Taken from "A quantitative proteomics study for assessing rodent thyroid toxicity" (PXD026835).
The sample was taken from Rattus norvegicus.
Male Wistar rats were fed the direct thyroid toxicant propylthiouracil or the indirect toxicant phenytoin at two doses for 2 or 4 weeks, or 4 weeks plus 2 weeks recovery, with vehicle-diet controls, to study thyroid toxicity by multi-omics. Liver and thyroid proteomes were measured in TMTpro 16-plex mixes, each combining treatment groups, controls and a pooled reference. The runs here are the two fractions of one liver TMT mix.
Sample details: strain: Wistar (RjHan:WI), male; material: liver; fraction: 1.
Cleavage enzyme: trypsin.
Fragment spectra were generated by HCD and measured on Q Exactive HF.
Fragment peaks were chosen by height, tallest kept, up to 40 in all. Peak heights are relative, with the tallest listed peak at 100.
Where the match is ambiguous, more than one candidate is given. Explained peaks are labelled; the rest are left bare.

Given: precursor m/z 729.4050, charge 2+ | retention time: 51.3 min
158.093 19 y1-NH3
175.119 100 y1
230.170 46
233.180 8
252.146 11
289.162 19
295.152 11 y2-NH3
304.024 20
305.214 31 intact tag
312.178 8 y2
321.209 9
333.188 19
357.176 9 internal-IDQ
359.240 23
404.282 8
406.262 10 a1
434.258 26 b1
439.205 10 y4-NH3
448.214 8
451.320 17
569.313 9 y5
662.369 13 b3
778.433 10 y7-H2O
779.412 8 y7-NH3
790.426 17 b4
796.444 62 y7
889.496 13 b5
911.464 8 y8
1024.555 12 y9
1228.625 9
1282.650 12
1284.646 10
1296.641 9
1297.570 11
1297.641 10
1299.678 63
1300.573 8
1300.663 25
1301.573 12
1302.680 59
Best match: (tmtpro)-EIDQVIGSHR (secure)
Molecular formula: C56[13C]7H105N17[15N]2O20
Calculated mass: 1456.7959 Da
Precursor error: -0.3 ppm
Intensity explained: 47%
Backbone bonds with an ion: 7 of 9
Measured neutral mass: 1456.795 Da
Stretches of unproven order: I6-S8